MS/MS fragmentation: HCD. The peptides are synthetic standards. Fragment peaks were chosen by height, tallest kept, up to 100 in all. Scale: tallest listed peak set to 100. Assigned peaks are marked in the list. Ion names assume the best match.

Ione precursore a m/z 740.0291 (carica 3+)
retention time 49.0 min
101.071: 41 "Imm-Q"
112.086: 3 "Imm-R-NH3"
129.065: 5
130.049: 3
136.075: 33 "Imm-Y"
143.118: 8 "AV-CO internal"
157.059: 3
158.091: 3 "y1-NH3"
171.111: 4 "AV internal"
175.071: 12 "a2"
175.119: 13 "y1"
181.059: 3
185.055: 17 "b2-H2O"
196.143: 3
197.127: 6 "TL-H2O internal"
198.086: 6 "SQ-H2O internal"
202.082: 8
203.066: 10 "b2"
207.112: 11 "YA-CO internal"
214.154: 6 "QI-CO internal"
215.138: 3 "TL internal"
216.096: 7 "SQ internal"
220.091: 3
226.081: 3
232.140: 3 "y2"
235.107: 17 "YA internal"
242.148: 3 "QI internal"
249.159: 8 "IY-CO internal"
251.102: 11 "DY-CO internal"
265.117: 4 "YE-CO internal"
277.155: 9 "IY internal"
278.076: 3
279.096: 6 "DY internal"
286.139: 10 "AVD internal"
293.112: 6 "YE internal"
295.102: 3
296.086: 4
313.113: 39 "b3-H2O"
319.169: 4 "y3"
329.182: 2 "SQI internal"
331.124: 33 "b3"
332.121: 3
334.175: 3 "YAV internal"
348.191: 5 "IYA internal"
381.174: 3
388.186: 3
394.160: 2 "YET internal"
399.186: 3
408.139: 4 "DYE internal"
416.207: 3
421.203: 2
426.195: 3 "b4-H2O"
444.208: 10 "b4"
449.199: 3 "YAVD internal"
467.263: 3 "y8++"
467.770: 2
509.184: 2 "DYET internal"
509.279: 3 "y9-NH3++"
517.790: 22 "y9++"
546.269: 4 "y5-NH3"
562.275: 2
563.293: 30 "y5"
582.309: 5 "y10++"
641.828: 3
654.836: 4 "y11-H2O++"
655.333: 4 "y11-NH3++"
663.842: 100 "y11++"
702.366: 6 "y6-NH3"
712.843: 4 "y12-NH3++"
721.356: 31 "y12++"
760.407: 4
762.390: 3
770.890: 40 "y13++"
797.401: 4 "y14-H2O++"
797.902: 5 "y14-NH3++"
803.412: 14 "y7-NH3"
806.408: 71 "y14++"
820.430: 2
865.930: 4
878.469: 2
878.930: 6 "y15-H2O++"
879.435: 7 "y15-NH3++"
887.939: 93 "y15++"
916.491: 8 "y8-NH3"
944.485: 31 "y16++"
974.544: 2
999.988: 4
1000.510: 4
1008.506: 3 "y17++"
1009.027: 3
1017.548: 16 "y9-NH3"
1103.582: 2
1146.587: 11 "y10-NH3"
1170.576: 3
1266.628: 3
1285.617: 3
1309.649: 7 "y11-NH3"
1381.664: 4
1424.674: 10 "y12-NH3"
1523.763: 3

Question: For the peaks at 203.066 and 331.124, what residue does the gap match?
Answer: The peaks are 128.058 apart, matching glutamine (Q) with residue mass 128.059.

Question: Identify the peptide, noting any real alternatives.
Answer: DSQIYAVDYETLTRPFSGR (0.99)

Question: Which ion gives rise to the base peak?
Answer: m/z 663.842 represents y11++, namely the last 11 residues (YETLTRPFSGR), charge 2+.

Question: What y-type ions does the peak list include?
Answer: y1, y2, y3, y5, y8, y9, y10, y11, y12, y13, y14, y15, y16 and y17.

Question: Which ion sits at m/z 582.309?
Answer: For m/z 582.309, the assignment is y10++: the last 10 residues (ETLTRPFSGR), charge 2+.